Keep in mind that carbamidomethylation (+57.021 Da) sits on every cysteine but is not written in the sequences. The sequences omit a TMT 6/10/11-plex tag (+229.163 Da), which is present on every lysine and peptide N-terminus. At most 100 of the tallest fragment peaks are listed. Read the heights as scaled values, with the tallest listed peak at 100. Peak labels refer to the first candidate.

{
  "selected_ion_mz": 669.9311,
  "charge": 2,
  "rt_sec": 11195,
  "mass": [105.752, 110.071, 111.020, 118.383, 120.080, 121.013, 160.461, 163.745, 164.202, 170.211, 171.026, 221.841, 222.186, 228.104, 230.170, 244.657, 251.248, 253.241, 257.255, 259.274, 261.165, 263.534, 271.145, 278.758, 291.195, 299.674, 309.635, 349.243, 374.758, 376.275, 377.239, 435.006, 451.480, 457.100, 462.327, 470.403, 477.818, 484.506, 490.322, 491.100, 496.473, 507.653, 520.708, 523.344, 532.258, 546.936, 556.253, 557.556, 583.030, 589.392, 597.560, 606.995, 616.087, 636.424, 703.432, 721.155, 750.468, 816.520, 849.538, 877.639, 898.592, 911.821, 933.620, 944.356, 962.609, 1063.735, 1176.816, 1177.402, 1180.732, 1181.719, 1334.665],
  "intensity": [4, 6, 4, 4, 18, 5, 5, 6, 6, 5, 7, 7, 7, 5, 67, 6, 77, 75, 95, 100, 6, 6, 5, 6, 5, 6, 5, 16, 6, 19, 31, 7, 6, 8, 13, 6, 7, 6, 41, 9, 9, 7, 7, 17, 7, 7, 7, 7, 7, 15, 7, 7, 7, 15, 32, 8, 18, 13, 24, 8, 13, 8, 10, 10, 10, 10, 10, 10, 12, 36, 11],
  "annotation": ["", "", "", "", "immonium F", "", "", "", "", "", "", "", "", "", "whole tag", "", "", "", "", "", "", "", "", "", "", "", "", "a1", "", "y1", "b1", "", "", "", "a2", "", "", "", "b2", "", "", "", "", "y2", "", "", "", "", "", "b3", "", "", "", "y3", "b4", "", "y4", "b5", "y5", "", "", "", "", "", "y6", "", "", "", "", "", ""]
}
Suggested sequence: FIVNLFK (confidence 50%); FLVNLFK (confidence 50%)
The sequence fits with Ile and with Leu.
Precursor neutral mass: 1337.848 Da

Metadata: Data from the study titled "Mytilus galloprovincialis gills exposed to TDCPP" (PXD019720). The sample is from Mytilus galloprovincialis. The sample: run type: fraction series; material: gills; mixed conditions: control, solvent control (acetone) and TDCPP 10 µg/L at 7 and 28 days; extract: high pH reversed-phase peptide fraction; fraction: fraction 8. Digestion: trypsin. Instrument: LTQ Orbitrap Elite.